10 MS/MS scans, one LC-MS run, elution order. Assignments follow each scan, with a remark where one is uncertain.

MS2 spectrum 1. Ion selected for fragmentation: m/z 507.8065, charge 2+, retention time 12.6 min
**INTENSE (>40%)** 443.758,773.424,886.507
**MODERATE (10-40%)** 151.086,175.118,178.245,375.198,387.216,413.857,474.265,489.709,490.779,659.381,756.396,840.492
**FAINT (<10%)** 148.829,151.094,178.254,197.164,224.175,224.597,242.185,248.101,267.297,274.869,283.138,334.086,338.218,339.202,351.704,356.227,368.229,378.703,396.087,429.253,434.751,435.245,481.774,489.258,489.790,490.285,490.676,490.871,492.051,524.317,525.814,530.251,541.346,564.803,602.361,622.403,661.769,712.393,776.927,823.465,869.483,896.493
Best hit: KINGKVAER, probability 99%
Taxon: Homo sapiens | Residues the ladder does not order: A7-E8
Fragment annotation: 175.118 (y(1)) | 224.175 (b(2)-H2O) | 242.185 (b(2)) | 338.218 (b(3)-H2O) | 339.202 (b(3)-NH3) | 356.227 (b(3)) | 375.198 (y(3)) | 378.703 (y(7)-NH3^2) | 387.216 (y(7)^2) | 434.751 (y(8)-H2O^2) | 435.245 (y(8)-NH3^2) | 443.758 (y(8)^2) | 474.265 (y(4)) | 524.317 (b(5)-NH3) | 541.346 (b(5)) | 602.361 (y(5)) | 622.403 (b(6)-H2O) | 659.381 (y(6)) | 756.396 (y(7)-NH3) | 773.424 (y(7)) | 823.465 (b(8)-NH3) | 840.492 (b(8)) | 869.483 (y(8)-NH3) | 886.507 (y(8))

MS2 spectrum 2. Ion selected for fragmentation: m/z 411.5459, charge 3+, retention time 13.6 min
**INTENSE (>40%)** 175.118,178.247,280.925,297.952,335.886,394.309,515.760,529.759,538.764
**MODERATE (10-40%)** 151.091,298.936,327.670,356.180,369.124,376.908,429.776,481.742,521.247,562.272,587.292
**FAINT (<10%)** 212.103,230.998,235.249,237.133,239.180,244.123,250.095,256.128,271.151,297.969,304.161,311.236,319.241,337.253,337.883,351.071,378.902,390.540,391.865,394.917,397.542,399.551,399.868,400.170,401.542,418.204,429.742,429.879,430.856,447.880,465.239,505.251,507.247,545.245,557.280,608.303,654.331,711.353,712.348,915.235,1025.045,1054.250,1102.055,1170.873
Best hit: RNFSGPRNER, probability 99%
Taxon: Homo sapiens | Residues the ladder does not order: F3-S4, P6-R7
Fragment annotation: 175.118 (y(1)) | 244.123 (b(4)-H2O^2) | 271.151 (b(2)) | 304.161 (y(2)) | 327.670 (y(5)-NH3^2) | 356.180 (y(6)-NH3^2) | 418.204 (y(3)) | 465.239 (b(8)^2) | 481.742 (y(8)^2) | 505.251 (b(4)) | 521.247 (b(9)-NH3^2) | 529.759 (b(9)^2) | 538.764 (y(9)^2) | 545.245 (b(5)-NH3) | 557.280 (y(4)-NH3) | 562.272 (b(5)) | 654.331 (y(5)-NH3) | 711.353 (y(6)-NH3)

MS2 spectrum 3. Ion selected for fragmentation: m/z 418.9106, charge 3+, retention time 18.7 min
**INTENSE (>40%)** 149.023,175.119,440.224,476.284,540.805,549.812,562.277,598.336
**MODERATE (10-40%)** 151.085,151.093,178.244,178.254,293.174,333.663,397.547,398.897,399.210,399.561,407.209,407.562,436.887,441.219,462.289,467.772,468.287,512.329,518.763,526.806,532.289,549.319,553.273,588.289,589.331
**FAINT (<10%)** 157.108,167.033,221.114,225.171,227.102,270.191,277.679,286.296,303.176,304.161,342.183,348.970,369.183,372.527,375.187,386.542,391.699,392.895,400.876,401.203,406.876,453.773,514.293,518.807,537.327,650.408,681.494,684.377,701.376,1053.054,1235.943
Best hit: RLQRLFHER, probability 99%
Taxon: Homo sapiens | Residues the ladder does not order: Q3-R4
Fragment annotation: 157.108 (y(1)-H2O) | 175.119 (y(1)) | 221.114 (y(3)^2) | 270.191 (b(2)) | 277.679 (b(4)^2) | 304.161 (y(2)) | 342.183 (y(5)-H2O^2) | 441.219 (y(3)) | 467.772 (b(7)-NH3^2) | 476.284 (b(7)^2) | 532.289 (b(8)-NH3^2) | 537.327 (b(4)-NH3) | 540.805 (b(8)^2) | 549.812 (y(8)^2) | 588.289 (y(4)) | 650.408 (b(5)-NH3) | 701.376 (y(5))

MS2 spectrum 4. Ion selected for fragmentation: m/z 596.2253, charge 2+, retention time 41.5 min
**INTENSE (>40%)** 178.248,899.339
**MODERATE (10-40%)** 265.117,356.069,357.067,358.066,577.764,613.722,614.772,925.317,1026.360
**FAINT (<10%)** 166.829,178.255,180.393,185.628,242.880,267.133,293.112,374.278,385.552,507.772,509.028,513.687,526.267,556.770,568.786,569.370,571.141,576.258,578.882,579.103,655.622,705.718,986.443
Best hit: EYCIQGDNCF, probability 60%
Fragment annotation: 265.117 (a(2)) | 293.112 (b(2)) | 899.339 (y(8)) | 1026.360 (b(9))

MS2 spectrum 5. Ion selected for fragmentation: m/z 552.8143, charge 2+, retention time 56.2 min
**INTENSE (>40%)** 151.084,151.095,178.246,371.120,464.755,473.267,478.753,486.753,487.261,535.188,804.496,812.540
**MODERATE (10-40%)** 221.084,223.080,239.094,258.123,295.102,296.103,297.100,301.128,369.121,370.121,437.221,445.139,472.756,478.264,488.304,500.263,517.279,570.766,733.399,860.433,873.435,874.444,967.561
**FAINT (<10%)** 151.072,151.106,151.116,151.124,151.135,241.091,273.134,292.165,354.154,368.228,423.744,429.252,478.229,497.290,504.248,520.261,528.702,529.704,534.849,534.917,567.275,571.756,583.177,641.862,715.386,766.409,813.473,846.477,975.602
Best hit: HYAKLNFVI, probability 99%
Taxon: Homo sapiens | Residues the ladder does not order: A3-K4, L5-F7
Fragment annotation: 273.134 (a(2)) | 301.128 (b(2)) | 354.154 (b(3)-H2O) | 478.264 (b(8)-H2O^2) | 478.753 (b(8)-NH3^2) | 487.261 (b(8)^2) | 500.263 (b(4)) | 804.496 (y(7)) | 874.444 (b(7)) | 967.561 (y(8))

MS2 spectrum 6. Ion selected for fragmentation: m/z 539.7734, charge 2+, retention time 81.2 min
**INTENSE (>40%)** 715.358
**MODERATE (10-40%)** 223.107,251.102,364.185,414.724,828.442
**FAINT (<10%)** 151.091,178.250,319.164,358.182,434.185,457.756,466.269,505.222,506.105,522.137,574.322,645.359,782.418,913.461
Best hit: SYLPLAHMF, probability 99%
Taxon: Homo sapiens | Residues the ladder does not order: S1-Y2, P4-L5
Fragment annotation: 223.107 (a(2)) | 251.102 (b(2)) | 358.182 (y(6)^2) | 364.185 (b(3)) | 414.724 (y(7)^2) | 434.185 (y(3)) | 505.222 (y(4)) | 574.322 (b(5)) | 645.359 (b(6)) | 715.358 (y(6)) | 782.418 (b(7)) | 828.442 (y(7)) | 913.461 (b(8))

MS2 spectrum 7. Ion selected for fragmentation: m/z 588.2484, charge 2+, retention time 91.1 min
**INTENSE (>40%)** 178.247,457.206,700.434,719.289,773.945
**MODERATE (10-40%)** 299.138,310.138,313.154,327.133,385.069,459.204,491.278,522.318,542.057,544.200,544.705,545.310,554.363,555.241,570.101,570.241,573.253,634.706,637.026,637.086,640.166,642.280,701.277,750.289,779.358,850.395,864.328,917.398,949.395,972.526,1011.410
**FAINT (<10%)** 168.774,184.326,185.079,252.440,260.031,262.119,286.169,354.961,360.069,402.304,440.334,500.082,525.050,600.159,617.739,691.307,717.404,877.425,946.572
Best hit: PEEYAEFQY, probability 85%
Taxon: Homo sapiens | Residues the ladder does not order: P1-E2, E3-E6, Q8-Y9
Fragment annotation: 310.138 (y(2)) | 457.206 (y(3)) | 701.277 (b(6)-H2O) | 719.289 (b(6)) | 949.395 (y(7))

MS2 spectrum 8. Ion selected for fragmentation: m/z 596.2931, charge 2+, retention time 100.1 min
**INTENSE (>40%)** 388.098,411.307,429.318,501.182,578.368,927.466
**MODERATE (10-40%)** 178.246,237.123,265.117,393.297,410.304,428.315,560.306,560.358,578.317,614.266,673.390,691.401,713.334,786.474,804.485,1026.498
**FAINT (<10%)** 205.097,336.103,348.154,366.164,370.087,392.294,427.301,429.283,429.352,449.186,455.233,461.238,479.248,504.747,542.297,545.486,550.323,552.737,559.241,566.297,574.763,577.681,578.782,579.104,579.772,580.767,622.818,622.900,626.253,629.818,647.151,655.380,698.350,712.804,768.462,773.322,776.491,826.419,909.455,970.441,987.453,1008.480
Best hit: TYAFMVLVTM[Oxidation], probability 90%
Taxon: Homo sapiens | Residues the ladder does not order: T1-Y2, A3-M5, V8-M10
Fragment annotation: 237.123 (a(2)) | 265.117 (b(2)) | 348.154 (y(3)-H2O) | 366.164 (y(3)) | 461.238 (y(4)-H2O) | 479.248 (y(4)) | 560.306 (y(5)-H2O) | 578.317 (y(5)) | 614.266 (b(5)) | 713.334 (b(6)) | 826.419 (b(7)) | 909.455 (y(8)-H2O) | 927.466 (y(8))

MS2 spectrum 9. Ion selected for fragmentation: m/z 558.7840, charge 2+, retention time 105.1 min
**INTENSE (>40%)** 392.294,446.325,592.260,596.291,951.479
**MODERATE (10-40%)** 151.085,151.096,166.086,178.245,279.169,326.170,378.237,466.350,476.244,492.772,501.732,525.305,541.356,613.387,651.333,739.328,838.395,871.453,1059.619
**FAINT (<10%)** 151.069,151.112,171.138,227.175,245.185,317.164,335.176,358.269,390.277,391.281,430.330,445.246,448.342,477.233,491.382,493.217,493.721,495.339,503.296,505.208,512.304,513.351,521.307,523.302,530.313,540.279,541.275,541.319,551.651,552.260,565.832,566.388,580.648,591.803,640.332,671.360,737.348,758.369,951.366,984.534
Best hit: LYEADFVLF, probability 99%
Taxon: Homo sapiens | Residues the ladder does not order: L1-A4
Fragment annotation: 166.086 (y(1)) | 279.169 (y(2)) | 378.237 (y(3)) | 477.233 (b(4)) | 525.305 (y(4)) | 592.260 (b(5)) | 640.332 (y(5)) | 739.328 (b(6)) | 838.395 (b(7)) | 951.479 (b(8))

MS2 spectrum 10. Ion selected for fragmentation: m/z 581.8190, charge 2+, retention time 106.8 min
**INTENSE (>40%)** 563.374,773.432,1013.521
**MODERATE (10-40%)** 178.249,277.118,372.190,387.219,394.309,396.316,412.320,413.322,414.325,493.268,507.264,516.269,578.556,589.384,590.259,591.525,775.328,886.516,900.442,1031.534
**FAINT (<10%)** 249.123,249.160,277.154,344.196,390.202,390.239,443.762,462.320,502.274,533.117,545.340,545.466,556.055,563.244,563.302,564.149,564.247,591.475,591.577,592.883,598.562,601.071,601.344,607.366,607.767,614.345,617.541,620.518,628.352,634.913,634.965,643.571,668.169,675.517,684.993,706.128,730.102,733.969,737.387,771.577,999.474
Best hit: not identified

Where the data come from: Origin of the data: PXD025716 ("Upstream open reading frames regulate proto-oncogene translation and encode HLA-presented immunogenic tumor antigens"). Origin (species): Homo sapiens. Immunopeptidome study searching for HLA class I ligands derived from upstream open reading frames (uORFs) in malignant and benign tissues to find tumor-associated antigens. This deposit holds only benign CD34-enriched hematopoietic progenitor cells from five donors, each measured in 3 to 5 technical replicate injections. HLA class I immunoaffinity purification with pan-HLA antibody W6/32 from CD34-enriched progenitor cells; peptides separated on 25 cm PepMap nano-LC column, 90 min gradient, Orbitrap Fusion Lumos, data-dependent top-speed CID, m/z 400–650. Recorded for this sample: material: CD34-enriched hematopoietic progenitor cells from mobilized blood; clinical group: benign (no hematological malignancy); extract: HLA class I peptides (W6/32 immunoaffinity); method: nano-LC-MS/MS, Orbitrap Fusion Lumos, CID, positive. The peptides under study were measured in the absence of a protease digestion step. Acquired with CID fragmentation.